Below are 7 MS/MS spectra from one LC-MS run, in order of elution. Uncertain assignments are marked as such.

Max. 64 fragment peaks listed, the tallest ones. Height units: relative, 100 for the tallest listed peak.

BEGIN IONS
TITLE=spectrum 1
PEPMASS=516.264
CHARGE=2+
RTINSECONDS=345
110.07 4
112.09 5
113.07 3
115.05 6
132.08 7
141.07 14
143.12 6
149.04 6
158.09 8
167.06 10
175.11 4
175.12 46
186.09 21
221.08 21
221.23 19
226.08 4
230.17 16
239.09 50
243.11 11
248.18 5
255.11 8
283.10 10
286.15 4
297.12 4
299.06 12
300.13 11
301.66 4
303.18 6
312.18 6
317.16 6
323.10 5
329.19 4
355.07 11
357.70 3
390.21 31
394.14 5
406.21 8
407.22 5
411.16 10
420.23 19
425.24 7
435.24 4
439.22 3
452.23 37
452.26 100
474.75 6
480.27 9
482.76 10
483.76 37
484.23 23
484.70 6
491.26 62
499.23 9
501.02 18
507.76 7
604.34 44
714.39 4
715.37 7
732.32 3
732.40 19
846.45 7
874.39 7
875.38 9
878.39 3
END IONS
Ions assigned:
m/z 175.12: y1 +R
m/z 303.18: y2 +Q
m/z 390.21: y3 +S
m/z 491.26: y4 +T
m/z 604.34: y5 +L
m/z 732.40: y6 +Q
m/z 846.45: y7 +N
m/z 115.05: b2 +GG
m/z 186.09: b3 +A
m/z 300.13: b4 +N
m/z 286.15: y2-NH3
m/z 714.39: y6-H2O
m/z 715.37: y6-NH3
m/z 357.70: y6-H2O^2
m/z 283.10: b4-NH3
m/z 411.16: b5-NH3
m/z 158.09: a3
m/z 507.76: p-NH3^2
m/z 243.11: GAN internal
m/z 112.09: R-NH3 immonium
Interpretation: GGANQLTSQR (confident)

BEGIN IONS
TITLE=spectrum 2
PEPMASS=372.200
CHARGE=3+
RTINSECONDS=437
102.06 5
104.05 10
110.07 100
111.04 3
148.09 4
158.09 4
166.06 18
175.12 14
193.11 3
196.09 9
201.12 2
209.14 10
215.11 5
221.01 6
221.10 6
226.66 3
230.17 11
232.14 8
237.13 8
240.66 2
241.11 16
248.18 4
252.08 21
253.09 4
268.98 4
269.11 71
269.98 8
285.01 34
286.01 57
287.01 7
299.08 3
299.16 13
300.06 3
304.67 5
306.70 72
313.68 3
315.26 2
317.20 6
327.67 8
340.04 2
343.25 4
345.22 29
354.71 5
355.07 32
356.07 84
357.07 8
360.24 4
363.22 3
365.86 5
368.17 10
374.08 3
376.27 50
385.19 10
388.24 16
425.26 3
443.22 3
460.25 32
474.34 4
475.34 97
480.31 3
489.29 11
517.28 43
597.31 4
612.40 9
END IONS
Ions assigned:
m/z 175.12: y1 +R
m/z 232.14: y2 +G
m/z 345.22: y3 +L
m/z 460.25: y4 +D
m/z 597.31: y5 +H
m/z 299.16: y5^2
m/z 317.20: b1 +(tmt)-S
m/z 388.24: b2 +A
m/z 517.28: b3 +E
m/z 327.67: b4^2 +H
m/z 385.19: b5^2 +D
m/z 158.09: y1-NH3
m/z 215.11: y2-NH3
m/z 443.22: y4-NH3
m/z 360.24: a2
m/z 489.29: a3
m/z 365.86: p-H2O^3
m/z 102.06: E immonium
m/z 110.07: H immonium
m/z 230.17: intact tag
Interpretation: (tmt)-SAEHDLGR picked at isotope +1 (confident)

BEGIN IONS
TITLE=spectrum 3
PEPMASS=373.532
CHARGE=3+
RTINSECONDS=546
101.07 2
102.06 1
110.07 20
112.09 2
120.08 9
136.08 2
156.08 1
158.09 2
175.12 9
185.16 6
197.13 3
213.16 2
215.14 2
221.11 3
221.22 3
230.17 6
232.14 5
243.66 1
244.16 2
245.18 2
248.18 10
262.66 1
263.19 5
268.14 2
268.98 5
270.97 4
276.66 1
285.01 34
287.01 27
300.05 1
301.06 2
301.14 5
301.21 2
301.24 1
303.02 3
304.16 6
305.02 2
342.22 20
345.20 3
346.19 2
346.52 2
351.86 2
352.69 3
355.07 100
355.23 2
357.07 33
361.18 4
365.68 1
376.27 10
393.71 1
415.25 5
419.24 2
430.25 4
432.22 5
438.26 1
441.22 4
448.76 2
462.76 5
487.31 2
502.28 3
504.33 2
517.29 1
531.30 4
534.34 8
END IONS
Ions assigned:
m/z 175.12: y1 +R
m/z 304.16: y2 +E
m/z 441.22: y3 +H
m/z 221.11: y3^2
m/z 301.21: b1 +(tmt)-A
m/z 430.25: b2 +E
m/z 531.30: b3 +T
m/z 158.09: y1-NH3
m/z 102.06: E immonium
m/z 110.07: H immonium
m/z 112.09: R-NH3 immonium
m/z 120.08: F immonium
m/z 230.17: intact tag
Interpretation: (tmt)-AETFHER (possible)

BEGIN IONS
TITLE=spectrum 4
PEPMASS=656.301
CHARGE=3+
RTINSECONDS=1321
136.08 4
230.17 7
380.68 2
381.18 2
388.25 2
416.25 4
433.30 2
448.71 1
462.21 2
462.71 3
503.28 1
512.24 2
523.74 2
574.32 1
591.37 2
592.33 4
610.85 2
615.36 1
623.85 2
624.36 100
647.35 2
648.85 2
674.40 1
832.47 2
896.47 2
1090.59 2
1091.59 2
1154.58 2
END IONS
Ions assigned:
m/z 523.74: b8^2
m/z 136.08: Y immonium
m/z 230.17: intact tag
Interpretation: (tmt)-HTDEYGGGVSTYYTTS (possible)

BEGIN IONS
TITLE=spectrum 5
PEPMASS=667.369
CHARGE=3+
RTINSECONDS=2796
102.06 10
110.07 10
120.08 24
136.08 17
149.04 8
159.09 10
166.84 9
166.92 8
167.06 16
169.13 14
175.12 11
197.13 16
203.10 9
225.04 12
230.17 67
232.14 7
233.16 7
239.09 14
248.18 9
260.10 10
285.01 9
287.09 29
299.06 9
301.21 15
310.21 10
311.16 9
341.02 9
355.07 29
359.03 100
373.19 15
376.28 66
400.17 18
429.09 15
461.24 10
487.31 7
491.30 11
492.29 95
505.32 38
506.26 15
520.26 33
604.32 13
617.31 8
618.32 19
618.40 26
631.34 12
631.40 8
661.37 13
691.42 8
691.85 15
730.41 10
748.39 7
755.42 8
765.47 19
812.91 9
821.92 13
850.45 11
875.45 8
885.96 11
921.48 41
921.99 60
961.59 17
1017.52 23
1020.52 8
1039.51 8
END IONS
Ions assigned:
m/z 376.28: y1 +K(tmt)
m/z 505.32: y2 +E
m/z 618.40: y3 +I
m/z 765.47: y4 +F
m/z 961.59: y6 +PV
m/z 850.45: y13^2
m/z 301.21: b1 +(tmt)-A
m/z 461.24: b2 +C(cam)
m/z 631.34: b4 +LG
m/z 730.41: b5 +V
m/z 1039.51: b8 +SAE(na)
m/z 487.31: y2-H2O
m/z 661.37: p-H2O^3
m/z 102.06: E immonium
m/z 120.08: F immonium
m/z 230.17: intact tag
Interpretation: (tmt)-AC(cam)LGVSAEPVFIEK(tmt) with a sodium ion in place of a proton (+21.982 Da); the site is not settled (probable)

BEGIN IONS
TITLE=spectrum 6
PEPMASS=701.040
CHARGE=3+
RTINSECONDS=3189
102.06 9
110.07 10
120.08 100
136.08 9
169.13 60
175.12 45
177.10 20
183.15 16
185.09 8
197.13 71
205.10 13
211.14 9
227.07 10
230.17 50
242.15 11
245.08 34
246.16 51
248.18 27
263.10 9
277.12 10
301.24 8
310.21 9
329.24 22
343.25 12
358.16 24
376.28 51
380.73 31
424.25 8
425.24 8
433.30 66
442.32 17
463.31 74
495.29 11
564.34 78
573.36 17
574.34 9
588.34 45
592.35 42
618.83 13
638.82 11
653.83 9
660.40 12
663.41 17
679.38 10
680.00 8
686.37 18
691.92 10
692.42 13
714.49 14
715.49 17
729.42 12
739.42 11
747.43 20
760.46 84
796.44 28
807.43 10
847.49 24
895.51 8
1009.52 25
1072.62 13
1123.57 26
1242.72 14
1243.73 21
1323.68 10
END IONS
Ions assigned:
m/z 376.28: y1 +K(tmt)
m/z 463.31: y2 +S
m/z 592.35: y3 +E
m/z 739.42: y4 +F
m/z 796.44: y5 +G
m/z 895.51: y6 +V
m/z 638.82: y9^2 +HDE
m/z 245.08: b2 +ED
m/z 358.16: b3 +L
m/z 574.34: y3-H2O
m/z 807.43: y12-NH3^2
m/z 227.07: b2-H2O
m/z 102.06: a1
m/z 110.07: H immonium
m/z 120.08: F immonium
m/z 230.17: intact tag
Interpretation: EDLIQLIHDEVGFESK(tmt) (confident)

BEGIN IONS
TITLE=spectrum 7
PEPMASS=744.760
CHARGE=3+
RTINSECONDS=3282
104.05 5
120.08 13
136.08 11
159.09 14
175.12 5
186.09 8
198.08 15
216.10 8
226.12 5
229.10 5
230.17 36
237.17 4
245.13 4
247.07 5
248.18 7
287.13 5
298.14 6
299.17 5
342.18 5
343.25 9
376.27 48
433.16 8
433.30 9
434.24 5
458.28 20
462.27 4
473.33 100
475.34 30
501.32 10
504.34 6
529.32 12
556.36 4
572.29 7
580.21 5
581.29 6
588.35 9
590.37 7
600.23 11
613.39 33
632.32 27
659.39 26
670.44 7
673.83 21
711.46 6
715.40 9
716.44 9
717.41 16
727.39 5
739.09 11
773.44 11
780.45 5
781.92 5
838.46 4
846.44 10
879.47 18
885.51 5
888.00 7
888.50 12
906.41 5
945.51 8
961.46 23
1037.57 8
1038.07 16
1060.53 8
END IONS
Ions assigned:
m/z 376.27: y1 +K(tmt)
m/z 475.34: y2 +V
m/z 590.37: y3 +D
m/z 781.92: y12^2
m/z 838.46: y13^2 +L
m/z 888.00: y14^2 +V
m/z 945.51: y15^2 +D
m/z 343.25: b1 +(tmt)-L
m/z 458.28: b2 +D
m/z 670.44: b4 +VL
m/z 739.09: p-NH3^3
m/z 230.17: intact tag
m/z 888.50: y14^2 iso1
Interpretation: (tmt)-LDVLGPQIAQNLEDVK(tmt) with a sodium ion in place of a proton (+21.982 Da); the site is not settled (possible)

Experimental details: The biological source of the sample is Oceanidesulfovibrio marinus. Conditions of this sample: run type: fraction series; strain: CS1; material: cells. The protease used was trypsin. Fragmentation was carried out by HCD, with Q Exactive Plus as the instrument.